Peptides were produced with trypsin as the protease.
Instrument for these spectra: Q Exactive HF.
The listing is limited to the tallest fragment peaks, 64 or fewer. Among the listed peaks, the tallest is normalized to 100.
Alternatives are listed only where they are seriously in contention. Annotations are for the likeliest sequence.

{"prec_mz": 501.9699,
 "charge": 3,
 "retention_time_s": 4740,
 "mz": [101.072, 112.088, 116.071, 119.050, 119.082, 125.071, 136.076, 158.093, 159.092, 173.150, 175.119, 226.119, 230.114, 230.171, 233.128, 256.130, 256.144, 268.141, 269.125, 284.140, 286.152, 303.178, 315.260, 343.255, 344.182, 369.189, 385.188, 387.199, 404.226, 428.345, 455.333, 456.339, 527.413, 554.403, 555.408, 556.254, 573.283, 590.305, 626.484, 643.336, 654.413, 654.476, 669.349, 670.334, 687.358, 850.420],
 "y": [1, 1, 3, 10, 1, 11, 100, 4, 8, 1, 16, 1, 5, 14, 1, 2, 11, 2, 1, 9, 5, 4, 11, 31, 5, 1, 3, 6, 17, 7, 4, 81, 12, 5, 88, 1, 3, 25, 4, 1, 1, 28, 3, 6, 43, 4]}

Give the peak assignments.
101.072: Q immonium
112.088: R-NH3 immonium
136.076: Y immonium
158.093: y1-NH3+
159.092: W immonium
175.119: y1+
230.114: TQ internal
230.171: cleaved tag
256.144: PW-CO internal
284.140: PW internal
286.152: y2-NH3+
303.178: y2+
315.260: a1+
343.255: b1+
344.182: y5++
385.188: PWT internal
387.199: y3-NH3+
404.226: y3+
428.345: a2+
456.339: b2+
527.413: a3+
555.408: b3+
573.283: y4-NH3+
590.305: y4+
626.484: a4+
654.476: b4+
669.349: y5-H2O+
670.334: y5-NH3+
687.358: y5+
850.420: y6+

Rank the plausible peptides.
1. [TMT6plex]-LLVVYPWTQR | confident, 99%

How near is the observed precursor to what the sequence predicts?
Error in ppm: +4.4 (calculated m/z 501.9677).